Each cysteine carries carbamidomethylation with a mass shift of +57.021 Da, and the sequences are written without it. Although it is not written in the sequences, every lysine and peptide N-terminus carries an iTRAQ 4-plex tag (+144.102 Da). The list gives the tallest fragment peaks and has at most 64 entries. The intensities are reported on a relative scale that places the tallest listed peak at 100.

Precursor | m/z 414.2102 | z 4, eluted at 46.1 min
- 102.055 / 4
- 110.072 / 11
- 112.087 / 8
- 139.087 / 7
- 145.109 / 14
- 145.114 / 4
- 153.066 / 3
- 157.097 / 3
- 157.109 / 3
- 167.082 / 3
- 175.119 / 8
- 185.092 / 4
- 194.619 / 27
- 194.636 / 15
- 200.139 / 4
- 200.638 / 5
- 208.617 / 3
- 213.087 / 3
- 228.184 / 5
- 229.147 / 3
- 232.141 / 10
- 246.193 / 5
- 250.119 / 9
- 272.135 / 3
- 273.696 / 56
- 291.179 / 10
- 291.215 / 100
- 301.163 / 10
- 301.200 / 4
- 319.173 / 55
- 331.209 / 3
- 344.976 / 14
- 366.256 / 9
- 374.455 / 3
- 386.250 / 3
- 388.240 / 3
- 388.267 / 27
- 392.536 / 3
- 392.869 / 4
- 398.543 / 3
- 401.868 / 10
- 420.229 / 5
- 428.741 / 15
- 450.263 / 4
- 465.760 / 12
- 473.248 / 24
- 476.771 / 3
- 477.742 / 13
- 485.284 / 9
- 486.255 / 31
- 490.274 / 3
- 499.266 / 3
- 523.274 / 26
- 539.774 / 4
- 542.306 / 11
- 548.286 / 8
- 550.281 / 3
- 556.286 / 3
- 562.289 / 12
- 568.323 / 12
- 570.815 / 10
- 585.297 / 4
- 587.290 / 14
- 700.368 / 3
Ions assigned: 291.22 y1 +K | 388.27 y2 +P | 194.64 y2^2+ | 232.14 b1 +S | 319.17 b2 +S | 473.25 b4 +PG | 587.29 b5 +N | 700.37 b6 +L | 428.74 b7^2+ +R | 486.26 b8^2+ +D | 550.28 b9^2+ +Q | 229.15 y3-H3PO4^2+ | 485.28 y7-H3PO4^2+ | 542.31 y8-H3PO4^2+ | 570.82 y9-H3PO4^2+ | 301.16 b2-H2O | 420.23 b7-NH3^2+ | 477.74 b8-NH3^2+ | 291.18 a2 | 157.10 int SP-CO | 167.08 int SP-H2O | 185.09 int SP | 272.14 int RD | 112.09 Imm-R-NH3 | 145.11 cleaved tag
Suggested sequence: SSPGNLRDQS(ph)PK - 99%
Formula: C60[13C]6H113N20[15N]2O25P
Calculated monoisotopic mass: 1652.8127 Da
Precursor mass error: -0.6 ppm
Intensity explained: 57%
Backbone bonds with an ion: 10 of 11
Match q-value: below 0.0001
Neutral mass: 1652.812 Da

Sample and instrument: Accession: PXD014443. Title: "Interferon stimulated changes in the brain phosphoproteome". This one is from Mus musculus. Urea/thiourea lysis, reduction/alkylation, trypsin digestion, 4-plex iTRAQ labelling, phosphopeptide enrichment into single, multi and non-phosphorylated pools, offline HILIC fractionation (10 fractions), DDA on Q Exactive Plus. Conditions of this sample: material: primary astrocytes; extract: singly phosphorylated peptides; fraction: 2. The peptides result from digestion with trypsin.